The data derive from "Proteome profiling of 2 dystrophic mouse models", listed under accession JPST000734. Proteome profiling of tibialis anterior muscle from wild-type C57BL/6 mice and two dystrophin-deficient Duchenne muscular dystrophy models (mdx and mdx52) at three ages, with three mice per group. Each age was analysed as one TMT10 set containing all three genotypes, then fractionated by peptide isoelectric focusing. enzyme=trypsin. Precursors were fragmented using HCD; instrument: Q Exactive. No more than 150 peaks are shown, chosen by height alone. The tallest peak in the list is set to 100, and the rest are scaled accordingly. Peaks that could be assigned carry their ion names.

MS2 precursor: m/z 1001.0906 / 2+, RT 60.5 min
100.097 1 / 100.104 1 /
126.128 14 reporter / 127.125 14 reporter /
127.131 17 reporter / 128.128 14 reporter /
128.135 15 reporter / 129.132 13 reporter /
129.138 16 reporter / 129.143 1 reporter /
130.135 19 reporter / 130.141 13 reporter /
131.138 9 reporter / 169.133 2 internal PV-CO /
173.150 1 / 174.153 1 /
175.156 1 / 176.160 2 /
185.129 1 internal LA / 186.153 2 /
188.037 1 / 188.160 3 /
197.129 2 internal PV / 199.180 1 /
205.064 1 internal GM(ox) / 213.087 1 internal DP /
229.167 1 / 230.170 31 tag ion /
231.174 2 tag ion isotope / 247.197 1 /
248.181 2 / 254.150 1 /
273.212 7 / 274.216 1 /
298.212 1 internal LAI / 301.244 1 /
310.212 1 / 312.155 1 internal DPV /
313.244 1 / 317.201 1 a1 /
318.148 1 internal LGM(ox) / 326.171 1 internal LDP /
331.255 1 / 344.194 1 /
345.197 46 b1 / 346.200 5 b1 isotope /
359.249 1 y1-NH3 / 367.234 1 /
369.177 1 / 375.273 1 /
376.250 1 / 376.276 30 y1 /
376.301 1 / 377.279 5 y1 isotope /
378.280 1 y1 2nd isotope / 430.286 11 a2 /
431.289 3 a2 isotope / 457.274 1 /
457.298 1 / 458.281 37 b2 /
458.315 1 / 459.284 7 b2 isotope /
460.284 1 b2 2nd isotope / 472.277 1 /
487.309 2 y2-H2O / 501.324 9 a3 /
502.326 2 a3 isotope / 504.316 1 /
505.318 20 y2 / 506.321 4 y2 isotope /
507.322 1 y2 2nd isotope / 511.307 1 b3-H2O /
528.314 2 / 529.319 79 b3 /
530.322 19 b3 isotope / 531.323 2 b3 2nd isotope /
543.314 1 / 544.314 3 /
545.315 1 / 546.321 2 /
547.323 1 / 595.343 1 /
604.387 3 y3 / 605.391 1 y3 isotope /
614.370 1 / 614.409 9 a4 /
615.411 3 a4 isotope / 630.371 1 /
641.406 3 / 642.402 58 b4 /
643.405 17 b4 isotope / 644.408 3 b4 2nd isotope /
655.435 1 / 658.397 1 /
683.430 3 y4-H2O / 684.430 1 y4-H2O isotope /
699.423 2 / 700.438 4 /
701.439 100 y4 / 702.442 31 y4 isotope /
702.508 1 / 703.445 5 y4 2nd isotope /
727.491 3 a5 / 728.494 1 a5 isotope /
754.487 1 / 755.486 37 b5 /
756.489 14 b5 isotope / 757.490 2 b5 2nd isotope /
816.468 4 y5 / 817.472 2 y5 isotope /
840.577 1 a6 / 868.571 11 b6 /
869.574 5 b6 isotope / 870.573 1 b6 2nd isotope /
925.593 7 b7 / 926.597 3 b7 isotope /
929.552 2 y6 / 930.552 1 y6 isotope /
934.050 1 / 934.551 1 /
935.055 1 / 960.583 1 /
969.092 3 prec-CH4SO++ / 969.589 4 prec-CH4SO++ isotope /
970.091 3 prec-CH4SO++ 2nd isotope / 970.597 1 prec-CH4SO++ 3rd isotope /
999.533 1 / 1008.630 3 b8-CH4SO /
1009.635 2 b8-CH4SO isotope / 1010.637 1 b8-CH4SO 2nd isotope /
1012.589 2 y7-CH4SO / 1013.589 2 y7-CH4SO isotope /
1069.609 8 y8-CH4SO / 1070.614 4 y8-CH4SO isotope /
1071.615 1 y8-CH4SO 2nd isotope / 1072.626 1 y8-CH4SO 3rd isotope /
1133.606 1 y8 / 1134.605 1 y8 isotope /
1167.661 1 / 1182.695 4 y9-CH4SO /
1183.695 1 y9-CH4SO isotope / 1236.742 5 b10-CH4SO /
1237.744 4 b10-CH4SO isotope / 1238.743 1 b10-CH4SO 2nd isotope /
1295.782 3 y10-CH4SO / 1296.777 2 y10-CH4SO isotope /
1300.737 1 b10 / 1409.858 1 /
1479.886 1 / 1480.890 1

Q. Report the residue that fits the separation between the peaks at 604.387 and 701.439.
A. A gap of 97.052 fits proline (P), residue mass 97.053.

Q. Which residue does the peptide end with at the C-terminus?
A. Lysine [K].

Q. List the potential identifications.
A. (tmt)-DLAILLGM(ox)LDPVEK(tmt)
Confidence in the match: near certain

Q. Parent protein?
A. Peroxiredoxin-6 (Prdx6, O08709), residues 109 to 122.

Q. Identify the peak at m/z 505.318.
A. mz=505.318; ion=y2; description=the last 2 residues (EK), charge 1+

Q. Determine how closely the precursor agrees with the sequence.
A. The calculated m/z comes out at 1001.0889, for an error of +1.6 ppm.